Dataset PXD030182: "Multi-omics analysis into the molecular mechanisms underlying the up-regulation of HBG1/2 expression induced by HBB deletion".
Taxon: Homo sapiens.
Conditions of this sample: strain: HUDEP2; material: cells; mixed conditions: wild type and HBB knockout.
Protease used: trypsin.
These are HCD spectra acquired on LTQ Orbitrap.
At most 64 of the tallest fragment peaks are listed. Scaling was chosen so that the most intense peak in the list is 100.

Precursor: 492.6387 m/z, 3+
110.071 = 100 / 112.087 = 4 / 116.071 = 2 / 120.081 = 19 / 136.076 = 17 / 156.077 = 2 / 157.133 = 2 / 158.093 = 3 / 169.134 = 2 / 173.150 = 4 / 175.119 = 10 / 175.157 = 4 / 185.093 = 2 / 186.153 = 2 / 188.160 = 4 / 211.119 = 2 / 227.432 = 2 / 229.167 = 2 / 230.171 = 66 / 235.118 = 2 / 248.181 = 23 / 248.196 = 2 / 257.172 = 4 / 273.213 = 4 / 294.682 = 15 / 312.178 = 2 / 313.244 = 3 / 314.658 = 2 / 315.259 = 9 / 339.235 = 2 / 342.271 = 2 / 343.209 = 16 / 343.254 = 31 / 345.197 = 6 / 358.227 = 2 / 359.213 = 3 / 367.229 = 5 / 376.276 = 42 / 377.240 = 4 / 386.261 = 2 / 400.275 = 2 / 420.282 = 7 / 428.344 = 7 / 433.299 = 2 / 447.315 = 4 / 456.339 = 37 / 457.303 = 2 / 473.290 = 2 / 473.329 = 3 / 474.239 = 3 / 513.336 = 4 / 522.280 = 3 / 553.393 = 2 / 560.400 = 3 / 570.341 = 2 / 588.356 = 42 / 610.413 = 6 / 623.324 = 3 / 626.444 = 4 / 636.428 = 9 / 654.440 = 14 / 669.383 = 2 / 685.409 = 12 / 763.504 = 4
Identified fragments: 110.07 = Imm-H, 230.17 = cleaved tag, 235.12 = internal HP, 294.68 = y3(2+), 315.26 = a1, 343.21 = y4(2+), 343.25 = b1, 376.28 = y1, 428.34 = a2, 456.34 = b2, 473.29 = y2-18, 553.39 = b3, 570.34 = y3-18, 588.36 = y3, 626.44 = a4, 636.43 = b4-18, 654.44 = b4, 685.41 = y4
ID: [TMT6plex]-LIPTHPPDK[TMT6plex] - 99%
Elemental formula: C63[13C]8H116N14[15N]2O17
Monoisotopic mass: 1474.8913 Da
Bond coverage: 7 of 8
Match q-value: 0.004
Neutral mass: 1474.894 Da
Residues the ladder does not order: P7-D8